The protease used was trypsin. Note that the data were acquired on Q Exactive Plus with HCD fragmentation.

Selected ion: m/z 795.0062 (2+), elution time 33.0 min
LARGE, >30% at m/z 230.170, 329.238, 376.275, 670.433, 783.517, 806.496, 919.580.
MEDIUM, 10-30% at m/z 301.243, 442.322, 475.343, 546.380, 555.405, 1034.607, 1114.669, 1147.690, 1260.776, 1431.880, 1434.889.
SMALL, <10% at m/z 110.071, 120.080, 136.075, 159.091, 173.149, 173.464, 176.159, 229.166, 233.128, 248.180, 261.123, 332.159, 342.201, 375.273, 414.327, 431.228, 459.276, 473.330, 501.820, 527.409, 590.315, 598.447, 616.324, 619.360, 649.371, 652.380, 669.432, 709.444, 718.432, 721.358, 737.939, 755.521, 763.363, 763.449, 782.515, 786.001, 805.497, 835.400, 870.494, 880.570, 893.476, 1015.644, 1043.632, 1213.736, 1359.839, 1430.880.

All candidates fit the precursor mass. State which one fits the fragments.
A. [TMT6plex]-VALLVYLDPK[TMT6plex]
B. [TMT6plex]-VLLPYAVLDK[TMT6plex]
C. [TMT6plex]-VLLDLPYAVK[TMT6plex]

Option C. Ion matches (b and y): 5 for A, 8 for B and 18 for C.

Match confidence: very strong
Identified fragments:
136.075,Imm-Y
230.170,tag ion
233.128,internal PY-CO
261.123,internal PY
301.243,a1+
329.238,b1+
332.159,internal PYA
342.201,internal LLD
376.275,y1+
414.327,a2+
431.228,internal PYAV
442.322,b2+
475.343,y2+
527.409,a3+
546.380,y3+
555.405,b3+
670.433,b4+
709.444,y4+
755.521,a5+
783.517,b5+
786.001,parent-H2O++
806.496,y5+
880.570,b6+
919.580,y6+
1015.644,a7+
1034.607,y7+
1043.632,b7+
1114.669,b8+
1147.690,y8+
1213.736,b9+
1260.776,y9+